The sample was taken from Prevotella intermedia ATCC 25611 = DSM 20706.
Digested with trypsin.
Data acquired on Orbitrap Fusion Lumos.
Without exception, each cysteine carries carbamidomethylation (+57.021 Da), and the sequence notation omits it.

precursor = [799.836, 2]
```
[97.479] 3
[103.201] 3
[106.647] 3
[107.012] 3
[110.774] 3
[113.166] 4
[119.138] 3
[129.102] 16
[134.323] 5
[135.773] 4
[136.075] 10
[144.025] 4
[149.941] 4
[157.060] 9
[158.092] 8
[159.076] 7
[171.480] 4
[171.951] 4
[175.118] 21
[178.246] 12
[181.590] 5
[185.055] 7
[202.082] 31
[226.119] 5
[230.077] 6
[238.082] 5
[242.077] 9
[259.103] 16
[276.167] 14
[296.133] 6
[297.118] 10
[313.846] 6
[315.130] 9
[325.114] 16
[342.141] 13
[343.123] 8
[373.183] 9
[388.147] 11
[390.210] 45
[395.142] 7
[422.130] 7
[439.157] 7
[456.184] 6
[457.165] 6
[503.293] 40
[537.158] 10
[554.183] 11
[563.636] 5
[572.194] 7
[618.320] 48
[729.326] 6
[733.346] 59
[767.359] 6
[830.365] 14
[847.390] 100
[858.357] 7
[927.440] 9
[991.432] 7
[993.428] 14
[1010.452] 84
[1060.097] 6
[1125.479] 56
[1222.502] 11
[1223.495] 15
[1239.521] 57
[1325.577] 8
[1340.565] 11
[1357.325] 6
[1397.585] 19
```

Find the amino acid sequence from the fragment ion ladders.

Precursor record: m/z 799.836 | charge 2+ | neutral mass 1597.657 Da.

y ladder (C-terminus first), start = water + proton (19.018):
y1 175.118: +156.100 = R
y2 276.167: +101.049 = T
y3 390.210: +114.043 = N
y4 503.293: +113.083 = L/I
y5 618.320: +115.027 = D
y6 733.346: +115.026 = D
y7 847.390: +114.044 = N
y8 1010.452: +163.062 = Y
y9 1125.479: +115.027 = D
y10 1239.521: +114.042 = N
y11 1340.565: +101.044 = T
y12 1397.585: +57.020 = G
Intact peptide (MH+) less the final y ion: 201.08 = tentatively N + S, order unknown

With a proton (1.007) as the starting point, the b ladder from the N-terminus reads:
b2 202.082: +201.075 = tentatively N + S, order unknown
b3 259.103: +57.021 = G

Combined: [201.075 Da]GTNDYNDDLNTR. These steps give only the mass of each gap. Read L as L or I.

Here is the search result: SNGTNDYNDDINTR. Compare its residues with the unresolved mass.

201.075 Da is SN, whose residues add up to 201.075.
Its calculated mass is 1597.660 Da, and the precursor gives 1597.657.

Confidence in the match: 99%
Ions assigned: 175.118 is y1, 276.167 is y2, 390.210 is y3, 503.293 is y4, 618.320 is y5, 733.346 is y6, 847.390 is y7, 1010.452 is y8, 1125.479 is y9, 1239.521 is y10, 1340.565 is y11, 1397.585 is y12, 202.082 is b2, 259.103 is b3, 158.092 is y1-NH3, 373.183 is y3-NH3, 830.365 is y7-NH3, 993.428 is y8-NH3, 1222.502 is y10-NH3, 185.055 is b2-NH3, 242.077 is b3-NH3, 342.141 is b4-H2O, 343.123 is b4-NH3, 456.184 is b5-H2O, 457.165 is b5-NH3, 572.194 is b6-NH3, 159.076 is int(GT), 230.077 is int(ND), 388.147 is int(GTND), 136.075 is imm(Y)